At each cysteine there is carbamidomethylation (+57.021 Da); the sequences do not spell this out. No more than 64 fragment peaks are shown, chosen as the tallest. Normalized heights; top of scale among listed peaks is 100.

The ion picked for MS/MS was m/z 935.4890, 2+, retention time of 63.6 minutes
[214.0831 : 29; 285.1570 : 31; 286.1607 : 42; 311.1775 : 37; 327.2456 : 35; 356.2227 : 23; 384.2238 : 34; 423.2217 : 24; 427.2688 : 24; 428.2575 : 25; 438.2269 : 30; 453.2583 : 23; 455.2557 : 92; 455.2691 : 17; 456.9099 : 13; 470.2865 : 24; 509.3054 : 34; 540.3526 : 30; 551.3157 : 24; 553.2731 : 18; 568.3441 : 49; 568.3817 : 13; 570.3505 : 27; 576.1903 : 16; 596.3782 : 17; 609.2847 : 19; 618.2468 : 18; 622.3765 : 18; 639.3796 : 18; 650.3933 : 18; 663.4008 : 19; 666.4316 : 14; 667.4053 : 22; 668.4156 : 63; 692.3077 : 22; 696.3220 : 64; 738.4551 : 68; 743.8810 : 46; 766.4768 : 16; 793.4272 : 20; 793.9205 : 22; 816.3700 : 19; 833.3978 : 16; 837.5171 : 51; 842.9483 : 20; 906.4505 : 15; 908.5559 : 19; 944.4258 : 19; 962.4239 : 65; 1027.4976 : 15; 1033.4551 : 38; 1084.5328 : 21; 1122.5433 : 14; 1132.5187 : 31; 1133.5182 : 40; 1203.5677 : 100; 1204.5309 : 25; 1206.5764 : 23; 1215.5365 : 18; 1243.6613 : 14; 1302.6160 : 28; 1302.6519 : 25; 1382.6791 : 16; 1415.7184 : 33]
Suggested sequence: ANVVALVAVAEHSGEFEK (0.99)
Formula: C83H132N22O27
Monoisotopic mass: 1868.9632 Da
Bonds covered: 12 of 17
Source protein: Deoxyribonuclease TATDN3 (TATDN3, Q17R31)
Taxon: Homo sapiens
Order not fixed by the main ion series: A1-N2, E11-H12, G14-E15, F16-K18
What each peak is:
[214.0831 : 29 = unassigned; 285.1570 : 31 = b3; 286.1607 : 42 = unassigned; 311.1775 : 37 = unassigned; 327.2456 : 35 = unassigned; 356.2227 : 23 = unassigned; 384.2238 : 34 = b4; 423.2217 : 24 = y3; 427.2688 : 24 = a5; 428.2575 : 25 = unassigned; 438.2269 : 30 = b5-NH3; 453.2583 : 23 = unassigned; 455.2557 : 92 = b5; 455.2691 : 17 = unassigned; 456.9099 : 13 = unassigned; 470.2865 : 24 = unassigned; 509.3054 : 34 = unassigned; 540.3526 : 30 = a6; 551.3157 : 24 = b6-NH3; 553.2731 : 18 = unassigned; 568.3441 : 49 = b6; 568.3817 : 13 = unassigned; 570.3505 : 27 = unassigned; 576.1903 : 16 = unassigned; 596.3782 : 17 = unassigned; 609.2847 : 19 = y5; 618.2468 : 18 = unassigned; 622.3765 : 18 = unassigned; 639.3796 : 18 = unassigned; 650.3933 : 18 = b7-NH3; 663.4008 : 19 = unassigned; 666.4316 : 14 = unassigned; 667.4053 : 22 = b7; 668.4156 : 63 = unassigned; 692.3077 : 22 = unassigned; 696.3220 : 64 = y6; 738.4551 : 68 = b8; 743.8810 : 46 = y14++; 766.4768 : 16 = unassigned; 793.4272 : 20 = y15++; 793.9205 : 22 = unassigned; 816.3700 : 19 = unassigned; 833.3978 : 16 = unassigned; 837.5171 : 51 = b9; 842.9483 : 20 = y16++; 906.4505 : 15 = unassigned; 908.5559 : 19 = b10; 944.4258 : 19 = y8-H2O; 962.4239 : 65 = y8; 1027.4976 : 15 = unassigned; 1033.4551 : 38 = y9; 1084.5328 : 21 = unassigned; 1122.5433 : 14 = unassigned; 1132.5187 : 31 = y10; 1133.5182 : 40 = y10 isotope; 1203.5677 : 100 = y11; 1204.5309 : 25 = unassigned; 1206.5764 : 23 = unassigned; 1215.5365 : 18 = unassigned; 1243.6613 : 14 = b13-H2O; 1302.6160 : 28 = y12; 1302.6519 : 25 = unassigned; 1382.6791 : 16 = unassigned; 1415.7184 : 33 = y13]

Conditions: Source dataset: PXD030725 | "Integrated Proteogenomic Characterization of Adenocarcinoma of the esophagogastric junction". This one is from Homo sapiens. Sample conditions: material: esophagogastric junction tissue. Digestion: trypsin. The instrument was autoflex.